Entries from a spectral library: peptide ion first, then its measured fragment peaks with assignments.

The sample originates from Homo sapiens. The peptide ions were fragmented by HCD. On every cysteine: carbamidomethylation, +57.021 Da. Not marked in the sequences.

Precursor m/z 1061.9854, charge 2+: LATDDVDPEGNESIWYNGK
141.0205 6
149.3995 6
162.8459 7
164.0596 7
185.1285 17 b2
204.1334 8 y2
217.0813 8 internal-TD
227.1049 8
276.8478 8
286.1748 8 b3
318.1777 40 y3
332.1090 29 internal-TDD
398.8025 8
457.1669 8
481.2395 40 y4
498.9413 11
516.2308 8 b5
546.2045 15
597.2915 10 b6-H2O
667.3193 53 y5
668.3329 8
684.6750 7
730.3251 17 b7
780.4042 9 y6
868.4386 11
901.5877 10
985.8652 13
986.0978 10
1167.5479 16 y10
1393.6359 100 y12
1508.6578 45 y13
Est. probability: 0.99

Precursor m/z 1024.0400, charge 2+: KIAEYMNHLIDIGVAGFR
110.0710 25 imm H
120.0806 43 imm F
126.0546 24
129.1019 59
130.0647 14
136.0751 73 imm Y
138.0545 51
159.0910 48
168.0647 26
172.0712 8
175.1186 59 y1
186.0754 17
204.0857 51
216.0964 17
226.1174 14
228.1332 16 internal-GVA
283.1407 12
348.1551 7
362.1440 18
364.1488 7 internal-AEY
379.2062 13 y3
433.2182 7 y4-NH3
442.2652 7 b4
450.2433 19 y4
577.3344 7
606.3333 46 y6
693.3326 7
719.4191 100 y7
731.3605 48
736.3676 15 b6
803.4138 14 y14 2+
834.4441 58 y8
850.4167 15 b7
860.4023 7
867.9303 15 y15 2+
903.4509 47 y16 2+
938.4506 8
947.5380 56 y9
948.5268 7
959.4750 7 a8
959.9952 17 y17 2+
987.4674 22 b8
1015.0342 14 precursor-H2O 2+
1015.5302 77 precursor-NH3 2+
1060.6151 55 y10
1100.5491 28 b9
1133.5250 19
1147.0576 19
1168.5657 17
1190.5745 23
1197.6694 46 y11
1201.5997 7
1211.5826 7
1212.0670 22
1213.6268 18 b10
1261.6218 13
1295.6315 14
1311.7126 41 y12
1312.6993 19
1319.5918 15
1328.6674 36 b11
1441.7327 15 b12
1442.7493 44 y13
1605.8173 34 y14
Est. probability: 0.99

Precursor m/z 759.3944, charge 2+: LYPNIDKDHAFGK
110.0719 22 imm H
129.1027 14 y1-H2O
130.0864 3 y1-NH3
136.0760 15 imm Y
147.1133 11 y1
155.1181 3
175.1195 3
200.1401 12
204.1351 11 y2
212.1039 17
227.1027 3
249.1604 23 a2
260.1975 19
267.1097 10
268.1308 2
277.1558 3 b2
325.1872 5 internal-PNI
351.2030 9 y3
371.2292 9
389.2397 2
422.2403 3 y4
440.2142 3 internal-PNID
508.7144 9
526.2993 10
552.2310 10
559.2998 9 y5
566.2283 47
573.2302 21
612.3171 10 y11-H2O 2+
612.8101 9 y11-NH3 2+
616.7521 21
620.8074 21
621.3179 85 y11 2+
622.2340 3
629.7787 9
630.7497 100
631.3481 3
655.3375 2
673.2923 7
674.3214 7 y6
687.2908 19
693.8325 3
694.3201 3
702.8318 55
751.3367 7
751.8301 15
802.4235 7 y7
814.4806 2
865.3467 3
879.3607 3
891.4287 3
908.4600 5
917.4533 10 y8
918.4440 2
966.4641 3
994.3882 42
1023.4852 9
1030.5469 9
1038.4968 5
1131.4457 9
1136.4698 5
1144.5710 7 y10
1241.6169 14 y11
1260.4889 15
Est. probability: 0.99

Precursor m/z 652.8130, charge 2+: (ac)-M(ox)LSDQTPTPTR
98.0603 15
102.0555 4
110.0714 10
113.0713 4
120.0811 6
129.1024 9
136.0758 4
141.0659 12
143.1178 5
147.1128 5
162.0585 4 a1
171.1129 7
173.1288 7 internal-LS-CO
175.1190 15 y1
187.1080 5
187.1441 6
190.0531 100 b1
201.1232 11 internal-LS
217.0819 5
237.1236 4
303.1369 15 b2
316.1497 4 internal-LSD
373.2192 22 y3
390.1639 7
403.1394 7
412.7535 8
441.6862 5
444.2097 4 internal-LSDQ
448.7112 10
456.7090 5
472.2878 6
474.2680 2 y4
484.2300 10
492.2294 4
527.7688 4
545.2554 4
549.2822 6 y10-H2O 2+
571.3193 57 y5
594.7925 4
611.8062 5
620.8160 8 precursor-CH4SO 2+
621.3053 4
623.2386 5
635.2935 5
643.8057 5 precursor-H2O 2+
670.2911 4
672.3668 21 y6
687.3580 4
734.3056 8 b6
800.4285 15 y7
801.4196 4
815.4248 4
842.5115 9
874.4479 3
882.3644 4
915.4518 19 y8
932.4382 7
939.3818 5
956.5023 2
984.4636 6
1001.3437 6
1002.4887 33 y9
1115.5653 26 y10
1117.5667 4
Est. probability: 0.99

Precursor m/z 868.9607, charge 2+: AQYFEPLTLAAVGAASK
120.0808 38 imm F
129.1021 33 y1-H2O
136.0756 31 imm Y
143.1172 5 internal-AV-CO
147.1125 10 y1
159.0916 7
166.0498 6
171.1124 5 internal-AV
172.1081 5 a2
173.1282 22
175.1188 6
183.0763 24 b2-NH3
183.1491 7 internal-PL-CO
187.1437 2
197.1284 5
199.1074 3 internal-EP-CO
200.1026 100 b2
201.1233 8
211.1436 6 internal-PL
215.1030 5
216.0979 2
227.1012 2 internal-EP
234.1444 7 y2
244.0925 2
244.1650 2
258.1445 2
272.1721 3
277.1178 12 internal-FE
283.1432 27 internal-YF-CO
288.2021 3
292.1283 5 internal-QY
294.1814 9 internal-PLT-H2O
299.1699 2 internal-AAVG
301.1859 5
305.1805 6 y3
311.1380 24 internal-YF
312.1922 8 internal-PLT
318.1449 2
329.1455 3
341.1462 3
346.1391 5 b3-NH3
363.1653 36 b3
425.2746 5 internal-PLTL
433.2414 19 y5
440.1770 11
496.3120 6 internal-PLTLA
532.3080 15 y6
549.3400 6
567.3500 13 internal-PLTLAA
603.3464 14 y7
666.4165 6
674.3823 15 y8
740.3556 5
787.4727 8 y9
888.5162 9 y10
942.4764 5
1079.5291 3
1080.6415 2 y12-H2O
1098.6498 53 y12
1194.6765 2
1209.6844 3 y13-H2O
1227.6940 13 y13
1374.7419 9
1375.7784 3
Est. probability: 0.99